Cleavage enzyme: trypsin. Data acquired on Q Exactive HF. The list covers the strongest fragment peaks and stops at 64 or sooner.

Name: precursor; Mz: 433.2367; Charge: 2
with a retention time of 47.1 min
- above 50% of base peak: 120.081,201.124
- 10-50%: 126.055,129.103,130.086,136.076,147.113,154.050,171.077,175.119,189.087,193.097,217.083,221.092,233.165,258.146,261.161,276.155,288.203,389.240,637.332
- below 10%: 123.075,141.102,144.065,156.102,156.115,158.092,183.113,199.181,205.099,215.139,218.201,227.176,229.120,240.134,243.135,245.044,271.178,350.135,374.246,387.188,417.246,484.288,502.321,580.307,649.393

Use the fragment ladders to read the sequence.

The precursor at m/z 433.2367, charge 2+, has a neutral mass of 864.459 Da.

y series, reading in from the C-terminus, initial value water plus a proton (19.018):
y1 147.113: +128.095 = K
y2 276.155: +129.042 = E
y3 389.240: +113.085 = L/I
y4 502.321: +113.081 = L/I
y5 649.393: +147.072 = F
Spacing between the final y ion and MH+: 216.07 = perhaps D + T, or E + S (order unknown)

These singly charged ions give only part of the sequence: [216.07]FLLEK. L is written for L/I.

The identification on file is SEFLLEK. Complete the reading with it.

Gap 216.07 -> SE (216.075)
The whole peptide comes to 864.459 Da, against 864.459 measured.

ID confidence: 99%
Explained peaks: 120.081 imm F, 129.103 y1-18, 130.086 y1-17, 147.113 y1, 189.087 a2, 217.083 b2, 258.146 y2-18, 276.155 y2, 374.246 int(FLL), 389.240 y3, 502.321 y4, 649.393 y5